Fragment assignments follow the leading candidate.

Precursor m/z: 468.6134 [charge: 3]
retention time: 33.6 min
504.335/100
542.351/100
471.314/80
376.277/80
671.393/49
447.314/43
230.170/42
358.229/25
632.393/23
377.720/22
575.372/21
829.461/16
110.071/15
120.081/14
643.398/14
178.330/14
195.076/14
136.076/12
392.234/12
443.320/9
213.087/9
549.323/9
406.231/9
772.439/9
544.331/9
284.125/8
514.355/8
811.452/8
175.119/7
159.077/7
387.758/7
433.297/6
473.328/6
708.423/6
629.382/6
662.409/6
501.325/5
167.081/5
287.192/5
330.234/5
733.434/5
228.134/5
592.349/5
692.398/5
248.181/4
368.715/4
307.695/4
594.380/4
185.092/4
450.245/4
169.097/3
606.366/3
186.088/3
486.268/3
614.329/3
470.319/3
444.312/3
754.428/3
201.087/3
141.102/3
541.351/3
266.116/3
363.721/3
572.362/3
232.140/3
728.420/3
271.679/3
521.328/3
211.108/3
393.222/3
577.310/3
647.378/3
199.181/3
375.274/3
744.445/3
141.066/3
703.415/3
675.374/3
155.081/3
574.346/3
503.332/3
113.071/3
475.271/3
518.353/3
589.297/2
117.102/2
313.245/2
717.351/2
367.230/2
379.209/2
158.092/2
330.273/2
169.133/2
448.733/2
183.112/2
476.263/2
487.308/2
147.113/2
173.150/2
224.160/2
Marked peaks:
y1 +K[TMT6plex]: 376.28
y2 +A: 447.31
y2++: 224.16
y3 +G: 504.34
y4 +A: 575.37
y5 +G: 632.39
y6 +T: 733.43
b1 +[TMT6plex]-G: 287.19
b2 +A: 358.23
b3 +L: 471.31
b4 +A: 542.35
b5 +E: 671.39
b6 +T: 772.44
b7 +G: 829.46
y3-NH3: 487.31
b6-H2O: 754.43
b7-H2O: 811.45
a2: 330.23
a3: 443.32
a4: 514.36
a5: 643.40
a6: 744.45
internal TG-H2O: 141.07
internal TG: 159.08
internal GAG: 186.09
internal AE: 201.09
whole tag: 230.17
Likeliest peptide: [TMT6plex]-GALAETGAGAK[TMT6plex] - 99%
Mods: a TMT 6/10/11-plex tag on the N-terminus and a TMT 6/10/11-plex tag on K11
Theoretical neutral mass: 1402.8186 Da
Intensity explained: 65%
Bonds covered: 10 of 10
Protein's organism: Homo sapiens
Measured neutral mass: 1402.818 Da
Order not fixed by the main ion series: none

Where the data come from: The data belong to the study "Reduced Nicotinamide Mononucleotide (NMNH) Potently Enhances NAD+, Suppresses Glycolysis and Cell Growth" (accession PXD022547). Origin (species): Homo sapiens. Experimental condition: material: cultured cells. Cleaved with trypsin. The mass spectrometer used was Orbitrap Fusion Lumos, with HCD as the fragmentation method.